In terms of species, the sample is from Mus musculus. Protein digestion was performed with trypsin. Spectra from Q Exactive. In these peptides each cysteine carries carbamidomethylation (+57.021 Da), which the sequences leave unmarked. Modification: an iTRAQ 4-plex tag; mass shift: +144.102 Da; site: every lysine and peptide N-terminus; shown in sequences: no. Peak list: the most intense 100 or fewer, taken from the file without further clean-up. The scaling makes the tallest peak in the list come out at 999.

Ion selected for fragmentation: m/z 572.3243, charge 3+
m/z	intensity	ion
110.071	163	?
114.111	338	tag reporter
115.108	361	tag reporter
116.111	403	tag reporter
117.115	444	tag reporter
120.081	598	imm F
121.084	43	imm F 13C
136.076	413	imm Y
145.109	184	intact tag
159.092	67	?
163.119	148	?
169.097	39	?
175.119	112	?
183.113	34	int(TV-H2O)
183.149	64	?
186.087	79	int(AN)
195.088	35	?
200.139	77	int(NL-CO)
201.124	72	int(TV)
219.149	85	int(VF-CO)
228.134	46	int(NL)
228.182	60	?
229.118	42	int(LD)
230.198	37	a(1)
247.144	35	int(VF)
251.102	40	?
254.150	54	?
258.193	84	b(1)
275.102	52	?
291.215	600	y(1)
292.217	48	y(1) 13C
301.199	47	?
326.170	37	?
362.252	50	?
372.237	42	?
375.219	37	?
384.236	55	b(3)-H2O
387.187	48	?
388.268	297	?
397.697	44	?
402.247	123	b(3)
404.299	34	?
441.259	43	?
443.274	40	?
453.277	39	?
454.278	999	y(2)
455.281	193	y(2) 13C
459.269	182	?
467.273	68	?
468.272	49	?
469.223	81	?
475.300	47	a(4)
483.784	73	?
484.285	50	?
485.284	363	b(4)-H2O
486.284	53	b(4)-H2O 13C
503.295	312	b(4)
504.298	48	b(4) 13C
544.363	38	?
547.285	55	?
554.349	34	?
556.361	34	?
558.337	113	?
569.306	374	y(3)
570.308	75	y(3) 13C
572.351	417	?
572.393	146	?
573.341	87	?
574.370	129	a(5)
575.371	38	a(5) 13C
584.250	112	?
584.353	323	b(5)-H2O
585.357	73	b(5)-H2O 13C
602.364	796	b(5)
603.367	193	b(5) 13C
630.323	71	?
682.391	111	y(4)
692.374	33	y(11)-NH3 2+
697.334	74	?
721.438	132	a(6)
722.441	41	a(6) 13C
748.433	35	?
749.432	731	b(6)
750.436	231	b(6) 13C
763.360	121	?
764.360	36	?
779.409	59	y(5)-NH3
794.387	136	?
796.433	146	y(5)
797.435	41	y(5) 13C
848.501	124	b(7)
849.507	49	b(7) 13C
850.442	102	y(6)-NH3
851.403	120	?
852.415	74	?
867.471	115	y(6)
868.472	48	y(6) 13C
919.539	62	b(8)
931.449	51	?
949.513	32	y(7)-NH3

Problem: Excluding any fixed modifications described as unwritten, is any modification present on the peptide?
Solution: Nope.

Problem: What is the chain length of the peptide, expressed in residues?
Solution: 13 residues in total.

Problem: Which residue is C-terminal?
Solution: K (lysine).

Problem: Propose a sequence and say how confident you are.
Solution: LGSTVFVANLDYK (firm, 99%)

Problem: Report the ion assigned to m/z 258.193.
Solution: m/z 258.193 represents b(1), namely the first residue (L), charge 1+.

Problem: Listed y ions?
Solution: y1, y2, y3, y4, y5 and y6.

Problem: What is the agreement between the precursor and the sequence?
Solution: The calculated m/z equals 572.3254; accordingly, the error equals -2.0 ppm.

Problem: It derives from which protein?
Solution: Heterogeneous nuclear ribonucleoprotein M (Hnrnpm, Q9D0E1), residues 201 to 213.